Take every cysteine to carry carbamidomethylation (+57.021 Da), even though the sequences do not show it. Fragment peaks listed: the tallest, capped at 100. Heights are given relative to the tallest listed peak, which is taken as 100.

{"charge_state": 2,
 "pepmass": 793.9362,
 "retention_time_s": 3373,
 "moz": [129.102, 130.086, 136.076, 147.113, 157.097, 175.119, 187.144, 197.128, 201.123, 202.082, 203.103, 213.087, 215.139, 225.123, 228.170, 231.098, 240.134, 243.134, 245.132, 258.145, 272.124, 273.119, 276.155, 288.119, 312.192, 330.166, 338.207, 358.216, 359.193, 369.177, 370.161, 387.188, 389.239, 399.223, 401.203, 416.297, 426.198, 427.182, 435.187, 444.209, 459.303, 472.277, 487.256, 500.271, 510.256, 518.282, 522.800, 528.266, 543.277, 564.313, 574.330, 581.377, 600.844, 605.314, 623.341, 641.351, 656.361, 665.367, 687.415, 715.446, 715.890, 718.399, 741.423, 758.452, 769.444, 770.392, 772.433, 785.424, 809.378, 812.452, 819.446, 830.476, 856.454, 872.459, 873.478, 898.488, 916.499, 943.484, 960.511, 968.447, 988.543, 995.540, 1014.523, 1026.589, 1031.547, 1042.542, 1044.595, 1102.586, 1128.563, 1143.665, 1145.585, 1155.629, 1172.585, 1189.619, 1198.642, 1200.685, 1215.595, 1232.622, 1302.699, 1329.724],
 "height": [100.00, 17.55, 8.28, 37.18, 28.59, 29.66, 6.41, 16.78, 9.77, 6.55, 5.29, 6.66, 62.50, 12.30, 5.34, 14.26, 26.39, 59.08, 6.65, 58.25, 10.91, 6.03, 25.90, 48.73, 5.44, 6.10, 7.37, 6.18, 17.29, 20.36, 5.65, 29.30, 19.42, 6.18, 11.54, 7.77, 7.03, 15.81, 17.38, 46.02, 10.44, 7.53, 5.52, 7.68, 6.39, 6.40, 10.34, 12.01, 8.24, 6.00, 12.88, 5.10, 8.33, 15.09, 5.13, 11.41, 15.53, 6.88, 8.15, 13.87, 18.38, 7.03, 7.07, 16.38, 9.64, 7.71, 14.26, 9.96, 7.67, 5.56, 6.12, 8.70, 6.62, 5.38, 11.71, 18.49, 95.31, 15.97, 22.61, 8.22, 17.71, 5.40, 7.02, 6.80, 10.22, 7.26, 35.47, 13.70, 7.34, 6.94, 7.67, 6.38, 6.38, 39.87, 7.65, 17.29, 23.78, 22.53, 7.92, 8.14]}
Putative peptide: (carb)-ITEGVKPTLSELEK (0.99)
Molecular formula: C69H119N17O25
Theoretical neutral mass: 1585.8563 Da
Cleavages seen: 13 of 13
Species: Homo sapiens
Measured neutral mass: 1585.858 Da
Peak labels:
a1: 129.102
y1-NH3: 130.086
y1: 147.113
b1: 157.097
TL-CO internal: 187.144
TL-H2O internal: 197.128
LS internal: 201.123
TE-CO internal: 203.103
TE-H2O internal: 213.087
TL internal: 215.139
EL-H2O internal: 225.123
VK internal: 228.170
TE internal: 231.098
b2-H2O: 240.134
EL internal: 243.134
b2: 258.145
y2: 276.155
TEG internal: 288.119
PTL internal: 312.192
LSE internal: 330.166
a3: 359.193
b3-H2O: 369.177
b3: 387.188
y3: 389.239
PTLS internal: 399.223
b4-H2O: 426.198
b4: 444.209
y4-H2O: 500.271
y4: 518.282
y9^2: 522.800
PTLSE internal: 528.266
b5: 543.277
y11^2: 600.844
y5: 605.314
PTLSEL internal: 641.351
b12^2: 656.361
y12^2: 665.367
y13^2: 715.890
y6: 718.399
parent-NH3^2: 785.424
y7: 819.446
y8-H2O: 898.488
y8: 916.499
y9-H2O: 1026.589
y9: 1044.595
y10: 1143.665
b11: 1198.642
y11: 1200.685
y12: 1329.724

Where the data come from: The sample derives from Homo sapiens. Conditions of this sample: clinical group: histologically normal; time: adult; material: CD4+ T cells; extract: basic reversed-phase peptide fractionation; method: basic reversed-phase fractionation, LTQ Orbitrap Elite; fraction: 04. Fragment ions were generated by HCD.